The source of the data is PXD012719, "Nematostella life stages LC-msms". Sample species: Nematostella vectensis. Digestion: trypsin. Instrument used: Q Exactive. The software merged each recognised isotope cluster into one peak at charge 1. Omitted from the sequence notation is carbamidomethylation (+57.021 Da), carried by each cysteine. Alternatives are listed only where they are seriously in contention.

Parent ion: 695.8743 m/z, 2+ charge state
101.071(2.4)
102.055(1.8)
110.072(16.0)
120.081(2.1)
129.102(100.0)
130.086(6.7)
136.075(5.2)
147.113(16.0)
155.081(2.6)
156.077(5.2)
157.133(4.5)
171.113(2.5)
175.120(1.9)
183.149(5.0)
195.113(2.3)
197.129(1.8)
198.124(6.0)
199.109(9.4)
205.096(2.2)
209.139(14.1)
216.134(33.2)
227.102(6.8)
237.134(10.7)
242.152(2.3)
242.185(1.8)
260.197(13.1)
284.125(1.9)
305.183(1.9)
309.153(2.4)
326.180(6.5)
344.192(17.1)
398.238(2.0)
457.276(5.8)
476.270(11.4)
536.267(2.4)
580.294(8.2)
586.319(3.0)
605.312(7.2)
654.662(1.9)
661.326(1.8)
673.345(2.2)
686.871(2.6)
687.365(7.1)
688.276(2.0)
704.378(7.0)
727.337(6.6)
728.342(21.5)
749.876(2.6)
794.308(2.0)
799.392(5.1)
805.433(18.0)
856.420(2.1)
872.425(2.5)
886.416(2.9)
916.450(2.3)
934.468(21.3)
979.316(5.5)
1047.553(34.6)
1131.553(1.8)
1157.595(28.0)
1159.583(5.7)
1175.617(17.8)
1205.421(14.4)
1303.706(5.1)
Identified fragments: 147.113 y1 +K; 260.197 y2 +L; 476.270 y4 +SE; 605.312 y5 +E; 704.378 y6 +V; 805.433 y7 +T; 934.468 y8 +E; 1047.553 y9 +L; 1175.617 y10 +Q; 1303.706 y11 +K; 216.134 b2 +SK; 344.192 b3 +Q; 457.276 b4 +L; 586.319 b5 +E; 687.365 b6 +T; 1131.553 b10; 129.102 y1-H2O; 130.086 y1-NH3; 242.185 y2-H2O; 1157.595 y10-H2O; 198.124 b2-H2O; 199.109 b2-NH3; 326.180 b3-H2O; 686.871 prec-H2O^2; 242.152 internal-QL; 101.071 immonium Q; 102.055 immonium E
Sequence: SKQLETVESELK (very high, 99%)
Calculated monoisotopic mass: 1389.7351 Da | Mass error: -0.8 ppm | Share of listed intensity explained: 68% | Bond coverage: 10 of 11 | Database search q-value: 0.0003 | Protein match: Oligomycin sensitivity conferral protein (NEMVEDRAFT_v1g94346, A7RV43) | Protein positions: 51-62 | Organism: Nematostella vectensis | Precursor neutral mass: 1389.734 Da | Stretches of unproven order: S9-E10